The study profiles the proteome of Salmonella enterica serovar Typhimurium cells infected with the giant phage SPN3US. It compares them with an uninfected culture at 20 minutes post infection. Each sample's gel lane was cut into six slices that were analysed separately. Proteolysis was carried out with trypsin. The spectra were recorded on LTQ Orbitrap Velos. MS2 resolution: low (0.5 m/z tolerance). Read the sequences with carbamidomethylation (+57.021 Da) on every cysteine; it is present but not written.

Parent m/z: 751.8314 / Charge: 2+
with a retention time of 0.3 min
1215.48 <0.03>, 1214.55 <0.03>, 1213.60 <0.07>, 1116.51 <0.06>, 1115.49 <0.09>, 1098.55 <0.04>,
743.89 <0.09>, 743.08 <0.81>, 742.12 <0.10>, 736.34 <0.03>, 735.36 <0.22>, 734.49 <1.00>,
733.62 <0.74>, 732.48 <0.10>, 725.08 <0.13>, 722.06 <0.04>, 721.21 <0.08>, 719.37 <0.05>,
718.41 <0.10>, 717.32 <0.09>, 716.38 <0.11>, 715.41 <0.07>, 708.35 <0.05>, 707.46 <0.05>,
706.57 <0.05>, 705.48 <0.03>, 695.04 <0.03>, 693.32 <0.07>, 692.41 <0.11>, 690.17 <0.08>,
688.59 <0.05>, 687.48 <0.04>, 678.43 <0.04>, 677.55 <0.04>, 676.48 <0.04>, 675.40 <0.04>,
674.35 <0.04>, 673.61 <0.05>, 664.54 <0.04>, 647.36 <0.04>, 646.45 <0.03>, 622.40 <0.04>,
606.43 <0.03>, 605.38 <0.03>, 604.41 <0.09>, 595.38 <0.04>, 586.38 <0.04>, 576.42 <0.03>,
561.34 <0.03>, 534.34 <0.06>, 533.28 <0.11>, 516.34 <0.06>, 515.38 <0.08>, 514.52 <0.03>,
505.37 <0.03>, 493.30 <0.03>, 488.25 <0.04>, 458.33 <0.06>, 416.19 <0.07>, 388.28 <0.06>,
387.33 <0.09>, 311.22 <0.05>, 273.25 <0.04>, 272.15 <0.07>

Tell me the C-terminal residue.
Arginine, written R.

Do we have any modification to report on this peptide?
None.

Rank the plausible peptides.
RDDYGYTEDGRR 95%

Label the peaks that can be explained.
733.62 y6 | 272.15 b2 | 387.33 b3 | 1115.49 b9 | 715.41 y6-H2O | 716.38 y6-NH3 | 1213.60 y10-H2O | 533.28 b4-NH3 | 743.08 precursor-H2O++

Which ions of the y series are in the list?
y6.

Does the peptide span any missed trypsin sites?
Yes: after R1 and R11 (2 in all).

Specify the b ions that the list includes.
b2, b3 and b9.

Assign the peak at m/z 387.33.
What appears at m/z 387.33 is b3, namely the first 3 residues (RDD), charge 1+.